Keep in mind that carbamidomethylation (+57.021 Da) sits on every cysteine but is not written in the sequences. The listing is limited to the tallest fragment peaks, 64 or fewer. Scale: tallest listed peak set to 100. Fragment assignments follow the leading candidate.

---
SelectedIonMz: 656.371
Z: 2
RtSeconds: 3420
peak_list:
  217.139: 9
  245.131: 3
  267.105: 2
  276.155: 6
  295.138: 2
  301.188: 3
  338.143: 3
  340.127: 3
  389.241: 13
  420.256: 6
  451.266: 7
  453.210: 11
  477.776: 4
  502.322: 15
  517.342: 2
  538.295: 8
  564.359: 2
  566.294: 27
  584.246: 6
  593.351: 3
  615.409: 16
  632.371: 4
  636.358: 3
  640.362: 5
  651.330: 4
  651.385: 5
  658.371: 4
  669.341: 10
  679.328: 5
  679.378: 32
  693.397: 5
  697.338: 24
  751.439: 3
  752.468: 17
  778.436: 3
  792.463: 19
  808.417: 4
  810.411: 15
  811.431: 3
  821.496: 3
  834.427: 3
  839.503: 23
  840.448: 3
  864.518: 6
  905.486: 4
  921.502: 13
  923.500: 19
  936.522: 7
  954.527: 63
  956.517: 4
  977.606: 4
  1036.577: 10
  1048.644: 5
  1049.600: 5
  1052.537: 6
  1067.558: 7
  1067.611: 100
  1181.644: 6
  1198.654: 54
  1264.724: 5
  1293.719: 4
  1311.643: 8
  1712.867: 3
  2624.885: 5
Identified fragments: 276.155: y2 | 389.241: y3 | 502.322: y4 | 615.409: y5 | 752.468: y6 | 839.503: y7 | 420.256: y7^2+ | 954.527: y8 | 1067.611: y9 | 1198.654: y10 | 245.131: b2 | 697.338: b6 | 810.411: b7 | 923.500: b8 | 1036.577: b9 | 821.496: y7-H2O | 936.522: y8-H2O | 1049.600: y9-H2O | 1181.644: y10-NH3 | 679.328: b6-H2O | 905.486: b8-H2O | 217.139: a2 | 669.341: a6 | 340.127: internal DSH | 451.266: internal SHIL | 453.210: internal IDSH
Leading candidate: LMIDSHILLEK
Est. probability: 0.50
Alternatives: IMIDSHILLEK, probability 0.50
These differ only by I and L, which have the same mass.

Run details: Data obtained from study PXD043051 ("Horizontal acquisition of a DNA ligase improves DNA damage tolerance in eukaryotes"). The sample originates from Adineta vaga. Conditions of this sample: material: whole animal soluble protein extract. Proteolytic enzyme: trypsin. The experiment used timsTOF Pro as its mass spectrometer.